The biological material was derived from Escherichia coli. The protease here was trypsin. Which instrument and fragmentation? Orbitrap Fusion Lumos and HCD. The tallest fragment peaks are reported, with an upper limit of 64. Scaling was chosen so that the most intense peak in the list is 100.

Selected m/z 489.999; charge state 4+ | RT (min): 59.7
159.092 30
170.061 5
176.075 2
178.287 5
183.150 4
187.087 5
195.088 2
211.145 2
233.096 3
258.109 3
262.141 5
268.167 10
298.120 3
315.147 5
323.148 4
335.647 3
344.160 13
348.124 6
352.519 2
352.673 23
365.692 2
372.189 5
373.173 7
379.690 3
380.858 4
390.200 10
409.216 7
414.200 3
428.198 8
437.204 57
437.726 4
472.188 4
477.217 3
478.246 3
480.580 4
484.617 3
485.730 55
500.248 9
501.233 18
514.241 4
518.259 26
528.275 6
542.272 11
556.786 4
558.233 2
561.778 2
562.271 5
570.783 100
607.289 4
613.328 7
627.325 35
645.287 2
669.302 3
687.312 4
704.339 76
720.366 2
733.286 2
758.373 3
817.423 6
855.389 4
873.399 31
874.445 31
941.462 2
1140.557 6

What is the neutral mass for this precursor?
A neutral mass of 1955.967 Da follows from (m/z − 1.00728) × 4.

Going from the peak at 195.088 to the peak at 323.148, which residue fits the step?
It works out to 128.060, which fits glutamine (Q) (residue mass 128.059).

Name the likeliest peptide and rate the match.
GHQHANLDPLGLWQQDK (99%)

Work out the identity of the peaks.
262.141 (y2), 390.200 (y3), 518.259 (y4), 704.339 (y5), 352.673 (y5++), 817.423 (y6), 409.216 (y6++), 874.445 (y7), 437.726 (y7++), 195.088 (b2), 323.148 (b3), 645.287 (b6), 758.373 (b7), 379.690 (b7++), 873.399 (b8), 437.204 (b8++), 485.730 (b9++), 542.272 (b10++), 1140.557 (b11), 570.783 (b11++), 380.858 (b11+++), 627.325 (b12++), 720.366 (b13++), 480.580 (b13+++), 372.189 (y3-H2O), 373.173 (y3-NH3), 500.248 (y4-H2O), 501.233 (y4-NH3), 687.312 (y5-NH3), 344.160 (y5-NH3++), 855.389 (b8-H2O), 428.198 (b8-H2O++), 477.217 (b9-NH3++), 561.778 (b11-H2O++), 562.271 (b11-NH3++), 183.150 (int PL-CO), 211.145 (int PL), 268.167 (int PLG), 315.147 (int WQ), 414.200 (int ANLD), 558.233 (int WQQD), 159.092 (imm. W)

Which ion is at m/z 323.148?
Ion b3 is the peak at m/z 323.148: the first 3 residues (GHQ), charge 1+.

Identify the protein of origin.
2-oxoglutarate dehydrogenase E1 component (sucA, P0AFG5), residues 103 to 119.